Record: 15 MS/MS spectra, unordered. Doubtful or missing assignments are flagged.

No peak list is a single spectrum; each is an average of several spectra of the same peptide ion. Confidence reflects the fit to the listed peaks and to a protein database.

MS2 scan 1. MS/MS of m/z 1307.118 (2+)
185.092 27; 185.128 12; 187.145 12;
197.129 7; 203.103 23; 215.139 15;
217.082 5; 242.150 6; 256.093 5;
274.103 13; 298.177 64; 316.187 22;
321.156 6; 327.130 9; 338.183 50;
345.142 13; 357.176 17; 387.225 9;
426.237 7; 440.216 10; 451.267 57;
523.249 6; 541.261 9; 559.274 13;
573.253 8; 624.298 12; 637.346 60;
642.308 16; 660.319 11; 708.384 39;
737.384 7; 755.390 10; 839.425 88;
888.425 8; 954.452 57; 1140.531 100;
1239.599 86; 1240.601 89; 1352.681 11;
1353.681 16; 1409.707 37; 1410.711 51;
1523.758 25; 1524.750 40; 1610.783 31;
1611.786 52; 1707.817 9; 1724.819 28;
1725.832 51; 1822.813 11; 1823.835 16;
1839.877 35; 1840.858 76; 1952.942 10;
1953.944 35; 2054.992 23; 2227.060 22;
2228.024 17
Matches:
1. TTLAGDTLDNSN[+0.9840]GIVWDMAWLYR - 0.60
2. TTLAGDTLDN[+0.9840]SNGIVWDMAWLYR - 0.40
The site of the modification is ambiguous.
Organism: Escherichia coli
Peak labels (top candidate):
185.092 → b2-H2O
185.128 → int LA
187.145 → int TL-CO
197.129 → int TL-H2O
203.103 → b2
215.139 → int TL
217.082 → int DT
242.150 → int LAG
256.093 → int GDT-H2O
274.103 → int GDT
298.177 → b3-H2O
316.187 → b3
321.156 → y2-NH3
338.183 → y2
345.142 → int AGDT
357.176 → int LAGD
387.225 → b4
426.237 → b5-H2O
451.267 → y3
541.261 → b6-H2O
559.274 → b6
637.346 → y4
642.308 → b7-H2O
660.319 → b7
708.384 → y5
755.390 → b8-H2O
839.425 → y6
888.425 → b9
954.452 → y7
1140.531 → y8
1239.599 → y9
1240.601 → y9 isotope
1352.681 → y10
1353.681 → y10 isotope
1409.707 → y11
1410.711 → y11 isotope
1822.813 → y15-H2O
1823.835 → y15-H2O isotope

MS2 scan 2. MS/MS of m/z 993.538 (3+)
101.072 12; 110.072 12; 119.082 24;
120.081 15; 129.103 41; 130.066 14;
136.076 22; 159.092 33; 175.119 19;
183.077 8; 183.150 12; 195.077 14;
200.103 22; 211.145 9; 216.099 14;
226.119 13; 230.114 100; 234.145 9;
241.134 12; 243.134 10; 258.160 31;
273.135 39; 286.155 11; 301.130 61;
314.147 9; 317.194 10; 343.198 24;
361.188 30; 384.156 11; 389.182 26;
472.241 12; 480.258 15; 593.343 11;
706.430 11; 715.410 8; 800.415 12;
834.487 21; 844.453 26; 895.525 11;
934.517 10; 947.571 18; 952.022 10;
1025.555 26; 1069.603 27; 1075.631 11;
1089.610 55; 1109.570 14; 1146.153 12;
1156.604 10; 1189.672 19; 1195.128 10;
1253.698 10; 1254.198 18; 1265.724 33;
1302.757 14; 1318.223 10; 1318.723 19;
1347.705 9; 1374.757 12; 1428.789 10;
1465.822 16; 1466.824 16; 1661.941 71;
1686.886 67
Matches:
1. TQIESQ[+0.9840]LPAGYKPVYLNQLQLLYAAR - 0.99
Organism: Escherichia coli
Peak labels:
101.072 → Imm-Q
136.076 → Imm-Y
175.119 → y1
226.119 → int PAG
230.114 → b2
317.194 → y3
343.198 → b3
389.182 → int PAGY
472.241 → b4
480.258 → y4
593.343 → y5
706.430 → y6
834.487 → y7
895.525 → y15++
947.571 → y8
1075.631 → y9
1089.610 → y19++
1146.153 → y20++
1189.672 → y10
1254.198 → y22++
1302.757 → y11
1318.723 → y23++
1465.822 → y12
1466.824 → y12 isotope
1661.941 → y14

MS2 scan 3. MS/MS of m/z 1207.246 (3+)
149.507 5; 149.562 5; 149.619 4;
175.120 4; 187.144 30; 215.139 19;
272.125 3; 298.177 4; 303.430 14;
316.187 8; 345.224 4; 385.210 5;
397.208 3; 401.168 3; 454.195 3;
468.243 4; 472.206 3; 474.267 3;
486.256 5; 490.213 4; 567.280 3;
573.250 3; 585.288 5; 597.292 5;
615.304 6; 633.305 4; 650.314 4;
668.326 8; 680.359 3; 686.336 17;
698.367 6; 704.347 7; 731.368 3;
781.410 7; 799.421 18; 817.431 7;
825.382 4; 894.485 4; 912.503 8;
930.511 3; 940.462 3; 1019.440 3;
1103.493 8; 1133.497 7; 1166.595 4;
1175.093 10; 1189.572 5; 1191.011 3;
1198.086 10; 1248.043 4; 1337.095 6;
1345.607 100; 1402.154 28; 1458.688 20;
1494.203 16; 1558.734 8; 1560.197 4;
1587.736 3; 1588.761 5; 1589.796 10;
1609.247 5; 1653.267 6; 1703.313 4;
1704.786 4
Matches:
1. TITSTEALLPVLDQVREQGYGEDN[+0.9840]EEQEEGLR - 0.65
2. TITSTEALLPVLDQ[+0.9840]VREQGYGEDNEEQEEGLR - 0.20
3. other - 0.15
The site of the modification is ambiguous.
Organism: Escherichia coli
Peak labels (top candidate):
175.120 → y1
187.144 → a2
215.139 → b2
298.177 → b3-H2O
316.187 → b3
345.224 → y3
385.210 → b4-H2O
474.267 → y4
486.256 → b5-H2O
615.304 → b6-H2O
633.305 → b6
686.336 → b7-H2O
704.347 → b7
731.368 → y6
799.421 → b8-H2O
817.431 → b8
912.503 → b9-H2O
930.511 → b9
1133.497 → y19++
1191.011 → y20++
1337.095 → y23-NH3++
1345.607 → y23++
1402.154 → y24++
1458.688 → y25++
1494.203 → y26++
1558.734 → y27++
1609.247 → y28++
1703.313 → y30++

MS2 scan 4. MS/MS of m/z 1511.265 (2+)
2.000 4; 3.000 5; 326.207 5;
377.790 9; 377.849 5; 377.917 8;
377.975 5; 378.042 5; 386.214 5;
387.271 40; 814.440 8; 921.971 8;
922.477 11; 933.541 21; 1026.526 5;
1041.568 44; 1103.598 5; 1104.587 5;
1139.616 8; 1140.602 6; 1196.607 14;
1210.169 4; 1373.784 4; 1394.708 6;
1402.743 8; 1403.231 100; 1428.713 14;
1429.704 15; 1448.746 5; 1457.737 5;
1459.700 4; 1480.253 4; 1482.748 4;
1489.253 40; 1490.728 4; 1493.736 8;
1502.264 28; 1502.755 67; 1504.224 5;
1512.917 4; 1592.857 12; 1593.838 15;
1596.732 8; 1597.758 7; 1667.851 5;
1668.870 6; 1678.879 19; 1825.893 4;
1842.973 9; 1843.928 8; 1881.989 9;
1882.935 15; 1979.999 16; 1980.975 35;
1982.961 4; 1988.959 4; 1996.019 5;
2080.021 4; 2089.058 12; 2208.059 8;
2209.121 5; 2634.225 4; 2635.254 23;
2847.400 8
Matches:
1. TDINQALN[+0.9840]RLPQVEGTGGDVQPSQDLVR - 0.30
2. TDINQALNRLPQ[+0.9840]VEGTGGDVQPSQDLVR - 0.30
3. TDIN[+0.9840]QALNRLPQVEGTGGDVQPSQDLVR - 0.25
The site of the modification is ambiguous.
Organism: Escherichia coli
Peak labels (top candidate):
387.271 → y3
814.440 → y7
1041.568 → y9
1140.602 → b10
1196.607 → b23++
1394.708 → y26-NH3++
1403.231 → y26++
1428.713 → y14
1429.704 → y14 isotope
1502.264 → p-H2O++
1502.755 → p-NH3++
1593.838 → b14
1881.989 → y18
1980.975 → b19
2080.021 → b20
2208.059 → b21
2635.254 → b25
2847.400 → b27

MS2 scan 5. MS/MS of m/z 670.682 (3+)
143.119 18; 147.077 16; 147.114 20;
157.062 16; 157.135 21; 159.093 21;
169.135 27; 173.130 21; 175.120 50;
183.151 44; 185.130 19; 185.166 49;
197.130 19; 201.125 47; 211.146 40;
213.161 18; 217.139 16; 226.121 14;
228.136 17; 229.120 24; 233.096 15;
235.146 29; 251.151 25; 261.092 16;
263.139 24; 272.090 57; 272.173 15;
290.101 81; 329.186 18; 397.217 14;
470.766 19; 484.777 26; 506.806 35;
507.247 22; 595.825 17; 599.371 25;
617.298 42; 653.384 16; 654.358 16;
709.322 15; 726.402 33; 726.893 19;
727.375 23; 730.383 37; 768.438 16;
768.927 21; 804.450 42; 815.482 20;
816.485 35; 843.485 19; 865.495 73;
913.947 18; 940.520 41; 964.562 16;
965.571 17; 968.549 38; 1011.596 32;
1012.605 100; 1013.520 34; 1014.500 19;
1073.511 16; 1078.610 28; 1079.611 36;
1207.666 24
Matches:
1. SSDIGVLMQN[+0.9840]VGTAYAVKR - 0.90
Organism: Escherichia coli
Peak labels:
147.077 → a2
157.062 → b2-H2O
175.120 → y1
272.090 → b3-H2O
290.101 → b3
329.186 → int VGTA
595.825 → y11-NH3++
654.358 → b7-H2O
726.402 → y13++
726.893 → y13++ isotope
804.450 → y15++
865.495 → y8
964.562 → y9
965.571 → y9 isotope
1079.611 → y10
1207.666 → y11

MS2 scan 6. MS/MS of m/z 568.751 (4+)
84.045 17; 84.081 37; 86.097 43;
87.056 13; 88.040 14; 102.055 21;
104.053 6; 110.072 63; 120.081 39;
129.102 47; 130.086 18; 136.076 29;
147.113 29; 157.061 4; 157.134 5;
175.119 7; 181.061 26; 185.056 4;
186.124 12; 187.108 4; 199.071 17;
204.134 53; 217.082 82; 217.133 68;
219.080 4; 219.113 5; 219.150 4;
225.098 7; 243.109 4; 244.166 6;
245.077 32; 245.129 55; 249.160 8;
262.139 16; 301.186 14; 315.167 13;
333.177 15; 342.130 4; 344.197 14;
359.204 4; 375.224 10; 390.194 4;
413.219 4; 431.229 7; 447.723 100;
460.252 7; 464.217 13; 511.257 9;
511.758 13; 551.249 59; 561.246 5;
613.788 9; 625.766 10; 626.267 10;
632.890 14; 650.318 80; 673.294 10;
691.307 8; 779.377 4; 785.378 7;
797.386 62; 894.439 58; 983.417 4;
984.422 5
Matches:
1. TREGNDFYHEMTDSN[+0.9840]VIDK - 0.50
2. TREGN[+0.9840]DFYHEMTDSNVIDK - 0.40
The site of the modification is ambiguous.
Organism: Escherichia coli
Peak labels (top candidate):
84.045 → Imm-E-H2O
84.081 → Imm-K-NH3
86.097 → Imm-L/I
87.056 → Imm-N
88.040 → Imm-D
102.055 → Imm-E
104.053 → Imm-M
110.072 → Imm-H
120.081 → Imm-F
129.102 → y1-H2O
130.086 → y1-NH3
136.076 → Imm-Y
147.113 → y1
262.139 → y2
359.204 → a3
375.224 → y3
673.294 → b6
983.417 → b8

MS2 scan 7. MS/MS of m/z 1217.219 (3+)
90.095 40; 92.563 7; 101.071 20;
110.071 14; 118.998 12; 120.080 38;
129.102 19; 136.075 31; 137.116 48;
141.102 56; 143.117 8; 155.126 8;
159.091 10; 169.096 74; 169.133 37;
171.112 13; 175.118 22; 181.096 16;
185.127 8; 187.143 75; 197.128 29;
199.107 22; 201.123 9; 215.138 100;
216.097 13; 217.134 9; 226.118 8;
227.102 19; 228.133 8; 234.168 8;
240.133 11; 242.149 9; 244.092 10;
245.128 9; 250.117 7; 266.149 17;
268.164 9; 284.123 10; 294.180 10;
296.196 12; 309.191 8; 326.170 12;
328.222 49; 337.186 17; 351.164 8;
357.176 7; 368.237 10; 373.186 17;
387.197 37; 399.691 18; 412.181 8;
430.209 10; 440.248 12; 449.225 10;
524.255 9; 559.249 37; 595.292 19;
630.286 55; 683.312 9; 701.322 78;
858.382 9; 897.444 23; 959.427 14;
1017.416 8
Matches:
1. TILMPTLQAEC[+57.0215]SLDLGCPVEEFNAFC[+57.0215]DAHPDR - 0.60
2. other - 0.40
Peak labels:
101.071 → Imm-Q
110.071 → Imm-H
120.080 → Imm-F
175.118 → y1
187.143 → a2
197.128 → b2-H2O
215.138 → b2
326.170 → int PVE
328.222 → b3
387.197 → y3
440.248 → int PTLQ
524.255 → y4
595.292 → y5
1017.416 → y8

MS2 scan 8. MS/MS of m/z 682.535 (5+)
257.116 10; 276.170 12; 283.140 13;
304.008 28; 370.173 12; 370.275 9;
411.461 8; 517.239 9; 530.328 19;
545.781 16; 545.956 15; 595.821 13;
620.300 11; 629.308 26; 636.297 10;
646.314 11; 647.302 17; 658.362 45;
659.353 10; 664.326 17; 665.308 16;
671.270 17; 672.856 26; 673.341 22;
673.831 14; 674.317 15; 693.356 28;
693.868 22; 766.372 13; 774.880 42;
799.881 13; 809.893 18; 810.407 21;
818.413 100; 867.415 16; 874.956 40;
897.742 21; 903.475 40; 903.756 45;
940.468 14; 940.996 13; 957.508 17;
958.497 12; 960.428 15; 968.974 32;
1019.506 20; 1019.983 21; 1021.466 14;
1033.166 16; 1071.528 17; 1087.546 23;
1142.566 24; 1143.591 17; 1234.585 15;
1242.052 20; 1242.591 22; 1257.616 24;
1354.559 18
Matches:
1. TIVSDGKPQTDNDTGMISYKDANGNKQQINR - 0.90
Organism: Escherichia coli
Peak labels:
545.956 → y14+++
620.300 → b12-NH3++
629.308 → y11++
646.314 → y17+++
658.362 → y5
693.356 → y12++
693.868 → y12++ isotope
766.372 → y13-NH3++
774.880 → y13++
809.893 → y14-NH3++
810.407 → y14-NH3++ isotope
818.413 → y14++
874.956 → y15++
940.468 → y16++
957.508 → y8
958.497 → y8 isotope
960.428 → b27+++
968.974 → y17++
1019.506 → y18++
1071.528 → y9
1142.566 → b11
1242.052 → y22++
1257.616 → y11
1354.559 → b13-NH3

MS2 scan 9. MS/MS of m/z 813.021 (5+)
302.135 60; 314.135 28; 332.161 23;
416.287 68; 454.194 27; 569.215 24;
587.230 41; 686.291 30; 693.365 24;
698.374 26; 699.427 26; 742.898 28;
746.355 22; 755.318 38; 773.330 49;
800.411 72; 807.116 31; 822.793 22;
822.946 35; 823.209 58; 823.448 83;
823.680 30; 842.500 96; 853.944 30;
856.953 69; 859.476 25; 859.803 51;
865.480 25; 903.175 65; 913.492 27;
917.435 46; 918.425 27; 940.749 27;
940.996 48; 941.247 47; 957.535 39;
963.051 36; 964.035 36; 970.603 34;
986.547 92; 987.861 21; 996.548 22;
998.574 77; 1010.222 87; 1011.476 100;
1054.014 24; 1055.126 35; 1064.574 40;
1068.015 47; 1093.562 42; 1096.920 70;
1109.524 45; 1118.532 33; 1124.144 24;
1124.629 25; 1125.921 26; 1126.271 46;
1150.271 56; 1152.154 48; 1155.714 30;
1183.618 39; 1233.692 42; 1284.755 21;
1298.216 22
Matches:
1. SVDPN[+0.9840]TASPYASYLQYGHIAGIDEILEGKKPITDLGVK - 0.99
Organism: Escherichia coli
Peak labels:
302.135 → b3
314.135 → int PN[+0.9840]T
332.161 → int PYA
416.287 → y4
686.291 → b7
699.427 → y13++
755.318 → b8-H2O
773.330 → b8
822.793 → y23+++
842.500 → y8
865.480 → y24+++
903.175 → y25+++
957.535 → y26+++
963.051 → y18++
970.603 → y9
986.547 → y27+++
998.574 → y19++
1010.222 → y28+++
1055.126 → y20++
1064.574 → y29+++
1096.920 → y30+++
1125.921 → y31+++
1126.271 → y31+++ isotope
1152.154 → y22++
1155.714 → y11
1233.692 → y23++
1284.755 → y12

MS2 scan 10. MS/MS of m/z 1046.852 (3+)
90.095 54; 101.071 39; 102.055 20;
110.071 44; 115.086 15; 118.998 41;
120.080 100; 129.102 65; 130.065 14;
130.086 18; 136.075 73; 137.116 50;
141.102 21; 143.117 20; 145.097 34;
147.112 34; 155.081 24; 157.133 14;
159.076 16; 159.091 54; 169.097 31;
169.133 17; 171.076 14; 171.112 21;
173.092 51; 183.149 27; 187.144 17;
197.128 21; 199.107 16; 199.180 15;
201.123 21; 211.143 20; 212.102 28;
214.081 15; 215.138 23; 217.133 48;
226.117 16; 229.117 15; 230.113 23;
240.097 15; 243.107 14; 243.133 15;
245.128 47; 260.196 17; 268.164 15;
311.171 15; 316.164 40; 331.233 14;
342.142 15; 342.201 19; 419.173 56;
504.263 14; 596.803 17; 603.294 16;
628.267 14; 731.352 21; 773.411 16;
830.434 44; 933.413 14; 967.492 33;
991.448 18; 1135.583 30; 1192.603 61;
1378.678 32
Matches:
1. TAGSSGANPFACIAAGIASLWGPAHGGANEAALK - 0.90
Organism: Escherichia coli
Peak labels:
102.055 → Imm-E
110.071 → Imm-H
120.080 → Imm-F
129.102 → y1-H2O
130.086 → y1-NH3
145.097 → a2
147.112 → y1
155.081 → b2-H2O
159.091 → Imm-W
173.092 → b2
212.102 → b3-H2O
226.117 → int GPA
230.113 → b3
243.107 → int GAN
260.196 → y2
316.164 → int PFA
331.233 → y3
419.173 → int PFAC
596.803 → y13++
603.294 → int PFACIA
628.267 → b8-H2O
773.411 → y8
830.434 → y9
967.492 → y10
1135.583 → y12
1192.603 → y13
1378.678 → y14

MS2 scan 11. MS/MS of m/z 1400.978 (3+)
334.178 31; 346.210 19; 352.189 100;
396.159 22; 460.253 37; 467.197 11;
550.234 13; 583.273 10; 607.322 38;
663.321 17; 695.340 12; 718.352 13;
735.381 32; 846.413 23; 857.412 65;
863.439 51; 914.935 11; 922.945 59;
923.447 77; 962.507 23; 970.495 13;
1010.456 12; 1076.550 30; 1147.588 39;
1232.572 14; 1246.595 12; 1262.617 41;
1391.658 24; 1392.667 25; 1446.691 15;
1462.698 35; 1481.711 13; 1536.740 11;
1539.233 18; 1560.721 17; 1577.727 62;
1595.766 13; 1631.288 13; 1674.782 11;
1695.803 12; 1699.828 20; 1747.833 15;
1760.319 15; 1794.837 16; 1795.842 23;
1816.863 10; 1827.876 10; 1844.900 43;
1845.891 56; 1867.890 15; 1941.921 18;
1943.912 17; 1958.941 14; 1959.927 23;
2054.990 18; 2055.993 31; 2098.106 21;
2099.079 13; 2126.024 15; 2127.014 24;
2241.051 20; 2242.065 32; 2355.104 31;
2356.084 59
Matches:
1. TMYATLEEAIDAAR[+0.9840]EEFLADN[+0.9840]PGIDAEDANVQQFNAQK - 0.98
Organism: Escherichia coli
Peak labels:
346.210 → y3
396.159 → b3
460.253 → y4
467.197 → b4
550.234 → b5-H2O
583.273 → int PGIDAE
607.322 → y5
663.321 → b6-H2O
718.352 → y6-NH3
735.381 → y6
846.413 → y7-NH3
863.439 → y7
922.945 → y17++
923.447 → y17++ isotope
962.507 → y8
1010.456 → b9
1076.550 → y9
1147.588 → y10
1262.617 → y11
1391.658 → y12
1392.667 → y12 isotope
1446.691 → y26++
1462.698 → y13
1577.727 → y14
1747.833 → y16
1827.876 → y17-NH3
1844.900 → y17
1845.891 → y17 isotope
1867.890 → y34++
1941.921 → y18-H2O
1959.927 → y18
2127.014 → b19
2241.051 → y21-H2O
2242.065 → y21-H2O isotope

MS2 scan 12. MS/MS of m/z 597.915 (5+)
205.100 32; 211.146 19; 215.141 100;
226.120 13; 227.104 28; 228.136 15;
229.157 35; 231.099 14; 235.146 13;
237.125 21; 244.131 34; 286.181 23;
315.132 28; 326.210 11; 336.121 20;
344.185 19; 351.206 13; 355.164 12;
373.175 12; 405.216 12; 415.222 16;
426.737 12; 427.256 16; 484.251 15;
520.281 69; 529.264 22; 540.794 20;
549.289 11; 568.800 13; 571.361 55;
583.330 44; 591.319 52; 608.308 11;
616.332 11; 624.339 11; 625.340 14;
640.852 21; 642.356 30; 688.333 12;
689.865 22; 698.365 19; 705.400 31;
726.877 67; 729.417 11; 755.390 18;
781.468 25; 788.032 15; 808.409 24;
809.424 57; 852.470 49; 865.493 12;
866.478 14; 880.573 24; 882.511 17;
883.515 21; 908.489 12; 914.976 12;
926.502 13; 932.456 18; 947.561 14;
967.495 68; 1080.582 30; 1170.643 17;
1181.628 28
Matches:
1. TLAQDILGKTEVTYGDVTLDFGKPFEK - 0.99
Organism: Escherichia coli
Peak labels:
205.100 → int FG
215.141 → b2
231.099 → int TE
286.181 → b3
315.132 → int AQD
336.121 → int YGD
373.175 → int GDVT
405.216 → y3-H2O
426.737 → y7++
484.251 → y8++
520.281 → y4
529.264 → b5
540.794 → y9++
591.319 → y10++
624.339 → b6-H2O
640.852 → y11++
642.356 → b6
698.365 → y12++
705.400 → y6
726.877 → y13++
808.409 → y14++
852.470 → y7
967.495 → y8
1080.582 → y9
1170.643 → b11
1181.628 → y10

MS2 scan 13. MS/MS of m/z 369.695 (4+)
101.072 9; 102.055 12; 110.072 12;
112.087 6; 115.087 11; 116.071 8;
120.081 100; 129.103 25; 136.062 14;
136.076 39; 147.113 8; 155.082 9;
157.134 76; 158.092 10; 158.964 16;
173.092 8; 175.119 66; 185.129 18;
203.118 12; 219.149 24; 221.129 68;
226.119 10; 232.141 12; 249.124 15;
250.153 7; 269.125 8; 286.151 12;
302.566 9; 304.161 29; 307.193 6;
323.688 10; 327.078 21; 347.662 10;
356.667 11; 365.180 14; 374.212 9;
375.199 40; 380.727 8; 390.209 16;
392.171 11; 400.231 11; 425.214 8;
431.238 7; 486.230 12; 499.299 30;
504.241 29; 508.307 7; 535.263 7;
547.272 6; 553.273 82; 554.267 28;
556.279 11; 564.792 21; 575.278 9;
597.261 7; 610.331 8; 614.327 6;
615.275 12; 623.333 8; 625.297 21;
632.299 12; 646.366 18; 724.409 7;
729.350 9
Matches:
1. TFVKRDPQEAER - 0.99
Organism: Escherichia coli
Peak labels:
101.072 → Imm-Q
102.055 → Imm-E
112.087 → Imm-R-NH3
120.081 → Imm-F
158.092 → y1-NH3
175.119 → y1
221.129 → a2
226.119 → int PQ
249.124 → b2
286.151 → y2-H2O
304.161 → y2
356.667 → y6-NH3++
365.180 → y6++
374.212 → b6++
375.199 → y3
400.231 → int KRD
486.230 → y4-H2O
499.299 → int VKRD
504.241 → y4
556.279 → y9-NH3++
564.792 → y9++
614.327 → y10++
615.275 → y5-NH3
632.299 → y5
729.350 → y6

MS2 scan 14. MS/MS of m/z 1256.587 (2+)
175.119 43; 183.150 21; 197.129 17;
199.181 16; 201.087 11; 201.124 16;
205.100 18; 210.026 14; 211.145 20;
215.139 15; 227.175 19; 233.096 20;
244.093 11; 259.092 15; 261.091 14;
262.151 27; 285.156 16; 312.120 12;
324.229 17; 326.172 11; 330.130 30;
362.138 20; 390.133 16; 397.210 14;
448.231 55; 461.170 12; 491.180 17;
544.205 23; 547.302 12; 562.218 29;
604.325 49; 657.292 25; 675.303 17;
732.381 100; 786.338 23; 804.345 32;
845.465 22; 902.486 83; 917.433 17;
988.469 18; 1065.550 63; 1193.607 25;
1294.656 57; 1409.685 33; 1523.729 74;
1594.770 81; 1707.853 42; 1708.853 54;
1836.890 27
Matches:
1. TMEEALELAN[+0.9840]DTQYGLGAGVWSR - 0.99
Organism: Escherichia coli
Peak labels:
175.119 → y1
201.087 → int EA
205.100 → a2
233.096 → b2
259.092 → int EE
261.091 → int ME
262.151 → y2
285.156 → int GAGV
312.120 → int EEA-H2O
330.130 → int EEA
362.138 → b3
390.133 → int MEE
448.231 → y3
461.170 → int MEEA
491.180 → b4
544.205 → b5-H2O
547.302 → y4
562.218 → b5
604.325 → y5
657.292 → b6-H2O
675.303 → b6
732.381 → y7
786.338 → b7-H2O
804.345 → b7
845.465 → y8
902.486 → y9
917.433 → b8
988.469 → b9
1065.550 → y10
1193.607 → y11
1294.656 → y12
1409.685 → y13

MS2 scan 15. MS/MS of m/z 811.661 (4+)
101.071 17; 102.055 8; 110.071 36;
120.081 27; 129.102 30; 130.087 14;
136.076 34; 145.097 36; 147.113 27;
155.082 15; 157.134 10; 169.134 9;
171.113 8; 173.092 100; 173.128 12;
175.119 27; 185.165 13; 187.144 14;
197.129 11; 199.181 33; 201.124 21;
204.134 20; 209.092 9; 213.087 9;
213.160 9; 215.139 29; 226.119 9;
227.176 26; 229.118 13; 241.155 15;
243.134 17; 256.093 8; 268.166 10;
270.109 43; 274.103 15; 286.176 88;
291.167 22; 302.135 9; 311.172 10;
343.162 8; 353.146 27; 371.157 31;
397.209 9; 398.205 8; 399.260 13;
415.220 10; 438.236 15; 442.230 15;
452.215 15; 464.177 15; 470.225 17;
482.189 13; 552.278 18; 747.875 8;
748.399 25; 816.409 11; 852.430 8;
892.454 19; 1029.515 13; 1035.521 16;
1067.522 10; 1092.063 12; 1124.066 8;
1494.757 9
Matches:
1. TALLEPGDTVLGM[+15.9949]NLAHGGHLTHGSPVNFSGK - 0.99
Organism: Escherichia coli
Peak labels:
102.055 → Imm-E
110.071 → Imm-H
120.081 → Imm-F
129.102 → y1-H2O
130.087 → y1-NH3
145.097 → a2
147.113 → y1
155.082 → b2-H2O
169.134 → int PV-CO
171.113 → int LG
173.092 → b2
173.128 → int TV-CO
185.165 → int VL-CO
187.144 → int LT-CO
197.129 → int PV
199.181 → int LL-CO
201.124 → int TV
204.134 → y2
213.160 → int VL
215.139 → int LT
227.176 → int LL
243.134 → int LE
256.093 → int GDT-H2O
268.166 → b3-H2O
270.109 → int PGD
274.103 → int GDT
286.176 → b3
291.167 → y3
311.172 → int PVN
371.157 → int PGDT
397.209 → int LEPG
398.205 → int SPVN
399.260 → b4
415.220 → y12+++
438.236 → y4
470.225 → int PGDTV
552.278 → y5
747.875 → y15++
748.399 → y7
816.409 → y16++
892.454 → y9
1029.515 → y10
1035.521 → y21-CH4SO++
1067.522 → y21++
1092.063 → y22-CH4SO++
1124.066 → y22++
1494.757 → y15

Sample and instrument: The sample was taken from Escherichia coli. Precursor fragmentation: HCD.